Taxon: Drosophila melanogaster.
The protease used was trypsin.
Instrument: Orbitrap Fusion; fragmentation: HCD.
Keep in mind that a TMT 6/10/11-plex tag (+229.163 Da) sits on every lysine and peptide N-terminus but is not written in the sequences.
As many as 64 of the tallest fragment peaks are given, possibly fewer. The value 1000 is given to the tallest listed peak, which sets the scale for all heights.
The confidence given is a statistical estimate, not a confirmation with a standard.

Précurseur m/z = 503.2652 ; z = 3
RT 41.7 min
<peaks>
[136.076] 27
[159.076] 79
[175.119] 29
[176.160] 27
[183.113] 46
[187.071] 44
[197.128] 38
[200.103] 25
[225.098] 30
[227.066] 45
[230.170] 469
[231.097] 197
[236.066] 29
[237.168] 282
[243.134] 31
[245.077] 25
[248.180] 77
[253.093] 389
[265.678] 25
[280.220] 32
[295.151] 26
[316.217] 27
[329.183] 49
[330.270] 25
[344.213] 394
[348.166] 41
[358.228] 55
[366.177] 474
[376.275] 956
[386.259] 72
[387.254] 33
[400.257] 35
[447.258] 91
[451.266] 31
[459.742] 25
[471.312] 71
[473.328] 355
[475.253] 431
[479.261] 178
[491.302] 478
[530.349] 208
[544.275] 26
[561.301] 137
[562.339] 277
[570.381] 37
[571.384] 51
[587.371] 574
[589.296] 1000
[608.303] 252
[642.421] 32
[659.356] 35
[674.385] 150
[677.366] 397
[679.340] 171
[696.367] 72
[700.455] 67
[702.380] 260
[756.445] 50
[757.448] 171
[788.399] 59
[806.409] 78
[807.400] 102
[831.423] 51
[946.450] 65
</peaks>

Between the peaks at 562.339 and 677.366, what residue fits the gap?
Difference 115.027, in line with aspartate (D) (residue mass 115.027).

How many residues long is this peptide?
Its length is 9 residues.

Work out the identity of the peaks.
376.275 = y1+, 491.302 = y2+, 562.339 = y3+, 677.366 = y4+, 806.409 = y5+, 344.213 = b1+, 475.253 = b2+, 589.296 = b3+, 702.380 = b4+, 831.423 = b5+, 946.450 = b6+, 659.356 = y4-H2O+, 788.399 = y5-H2O+, 316.217 = a1+, 447.258 = a2+, 561.301 = a3+, 674.385 = a4+, 159.076 = internal DA-CO, 187.071 = internal DA, 227.066 = internal ED-H2O, 243.134 = internal LE, 245.077 = internal ED, 230.170 = tag ion

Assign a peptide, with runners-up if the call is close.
{"NMNLEDADK": "99%"}

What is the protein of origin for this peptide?
Proteasome subunit beta type-1 (Prosbeta6, P40304), residues 177 to 185.

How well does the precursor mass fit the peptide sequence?
Error -1.1 ppm vs. calculated m/z 503.2657.